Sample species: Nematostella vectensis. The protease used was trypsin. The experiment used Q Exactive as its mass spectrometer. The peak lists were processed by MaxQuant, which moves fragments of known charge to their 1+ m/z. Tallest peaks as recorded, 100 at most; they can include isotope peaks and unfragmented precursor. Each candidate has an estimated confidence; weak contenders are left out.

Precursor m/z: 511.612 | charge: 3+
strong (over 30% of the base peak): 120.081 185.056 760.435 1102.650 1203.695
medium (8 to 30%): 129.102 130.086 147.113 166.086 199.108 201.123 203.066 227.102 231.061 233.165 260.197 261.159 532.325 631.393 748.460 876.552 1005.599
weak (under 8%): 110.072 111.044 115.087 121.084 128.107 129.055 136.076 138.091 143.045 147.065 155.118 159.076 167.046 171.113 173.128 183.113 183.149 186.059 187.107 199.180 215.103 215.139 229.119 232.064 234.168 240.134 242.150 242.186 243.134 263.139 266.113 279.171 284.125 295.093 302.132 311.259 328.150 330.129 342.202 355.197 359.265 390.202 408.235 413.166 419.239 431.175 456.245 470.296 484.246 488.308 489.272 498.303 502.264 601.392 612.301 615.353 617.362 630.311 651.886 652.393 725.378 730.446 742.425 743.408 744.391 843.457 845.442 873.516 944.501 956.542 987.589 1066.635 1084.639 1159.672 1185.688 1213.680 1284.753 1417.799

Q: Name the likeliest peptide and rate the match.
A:
* DDVTPEKFLEVLK	0.99

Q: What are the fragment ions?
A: 1102.650 is y9, 120.081 is imm(F), 1203.695 is y10, 233.165 is internal FL-CO, 231.061 is b2, 876.552 is y7, 203.066 is a2, 129.102 is y1-H2O, 147.113 is y1, 748.460 is y6, 1005.599 is y8, 199.108 is internal TP, 261.159 is internal FL, 227.102 is internal PE, 260.197 is y2, 130.086 is y1-NH3, 201.123 is internal VT, 355.197 is internal PEK, 173.128 is internal VT-CO, 1185.688 is y10-H2O, 359.265 is y3, 234.168 is internal FL-CO 13C, 601.392 is y5, 488.308 is y4, 390.202 is internal FLE, 330.129 is b3, 744.391 is internal PEKFLE, 987.589 is y8-H2O, 121.084 is imm(F) 13C, 1417.799 is y12, 1284.753 is y11-H2O, 187.107 is internal DV-CO, 730.446 is y6-H2O, 171.113 is internal TP-CO, 413.166 is b4-H2O, 1084.639 is y9-H2O, 243.134 is internal LE, 431.175 is b4, 652.393 is y11^2+ 13C, 502.264 is internal PEKF, 183.113 is internal VT-H2O, 651.886 is y11^2+, 342.202 is internal LEV, 229.119 is internal EV, 456.245 is internal TPEK, 242.186 is y2-H2O, 302.132 is a3, 215.139 is internal LE-CO, 615.353 is internal PEKFL, 489.272 is internal FLEV, 232.064 is b2 13C, 215.103 is internal DV, 328.150 is internal TPE, 470.296 is y4-H2O

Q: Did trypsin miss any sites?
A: 1, C-terminal to K7.

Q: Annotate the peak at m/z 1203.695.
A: For m/z 1203.695, the assignment is y10: the last 10 residues (TPEKFLEVLK), charge 1+.

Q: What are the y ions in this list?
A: y1, y2, y3, y4, y5, y6, y7, y8, y9, y10, y11 and y12.